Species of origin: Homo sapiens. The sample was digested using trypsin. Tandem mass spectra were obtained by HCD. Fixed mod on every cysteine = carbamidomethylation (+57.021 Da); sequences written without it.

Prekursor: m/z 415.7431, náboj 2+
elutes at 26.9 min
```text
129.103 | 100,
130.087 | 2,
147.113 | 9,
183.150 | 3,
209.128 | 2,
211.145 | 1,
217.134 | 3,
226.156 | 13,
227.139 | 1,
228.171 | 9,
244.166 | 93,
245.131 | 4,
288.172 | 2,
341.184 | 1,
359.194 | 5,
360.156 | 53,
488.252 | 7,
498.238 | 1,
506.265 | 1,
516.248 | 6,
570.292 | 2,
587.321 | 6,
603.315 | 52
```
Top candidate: VKPFDPK, 0.99
Chemical formula: C40H63N9O10; From protein: Tryptophan 5-hydroxylase 1 (TPH1, P17752); Protein positions: 351-357; Measured neutral mass: 829.472 Da; Order not shown by the fragments: V1-K2
Peaks accounted for: {"129.103": "y1-H2O", "130.087": "y1-NH3", "147.113": "y1", "211.145": "b2-NH3", "217.134": "internal PF-CO", "226.156": "y2-H2O", "227.139": "y2-NH3", "228.171": "b2", "244.166": "y2", "245.131": "internal PF", "341.184": "y3-H2O", "359.194": "y3", "360.156": "internal PFD", "488.252": "y4-H2O", "506.265": "y4", "570.292": "b5-NH3", "587.321": "b5", "603.315": "y5"}